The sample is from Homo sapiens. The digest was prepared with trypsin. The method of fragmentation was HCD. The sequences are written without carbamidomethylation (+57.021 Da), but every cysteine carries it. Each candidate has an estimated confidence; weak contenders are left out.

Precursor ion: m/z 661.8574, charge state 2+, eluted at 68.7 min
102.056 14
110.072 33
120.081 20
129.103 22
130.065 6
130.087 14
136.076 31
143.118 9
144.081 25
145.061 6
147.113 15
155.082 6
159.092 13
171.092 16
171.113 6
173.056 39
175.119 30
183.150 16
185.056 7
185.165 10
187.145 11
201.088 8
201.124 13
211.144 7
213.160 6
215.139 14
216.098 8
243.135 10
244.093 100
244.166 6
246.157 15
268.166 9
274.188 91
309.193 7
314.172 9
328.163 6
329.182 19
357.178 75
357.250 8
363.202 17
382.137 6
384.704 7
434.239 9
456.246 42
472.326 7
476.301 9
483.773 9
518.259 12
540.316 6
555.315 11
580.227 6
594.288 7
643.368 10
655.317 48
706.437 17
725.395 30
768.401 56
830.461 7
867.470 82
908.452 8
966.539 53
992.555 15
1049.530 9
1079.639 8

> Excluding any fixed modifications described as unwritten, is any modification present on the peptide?
Yes. Reportable: carbamylation on the N-terminus.

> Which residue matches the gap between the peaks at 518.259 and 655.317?
The residue mass of histidine (H) is 137.059, which matches the gap of 137.058.

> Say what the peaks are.
175.119 (y1), 274.188 (y2), 518.259 (y4), 655.317 (y5), 328.163 (y5^2), 768.401 (y6), 384.704 (y6^2), 867.470 (y7), 434.239 (y7^2), 966.539 (y8), 483.773 (y8^2), 540.316 (y9^2), 173.056 (b1), 244.093 (b2), 357.178 (b3), 456.246 (b4), 555.315 (b5), 1049.530 (b9), 145.061 (a1), 216.098 (a2), 329.182 (a3), 185.165 (LV-CO internal), 213.160 (LV internal), 382.137 (HED internal), 102.056 (immonium E), 110.072 (immonium H)

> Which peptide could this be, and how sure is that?
(+43.01)-EALVVLHEDVR (very high)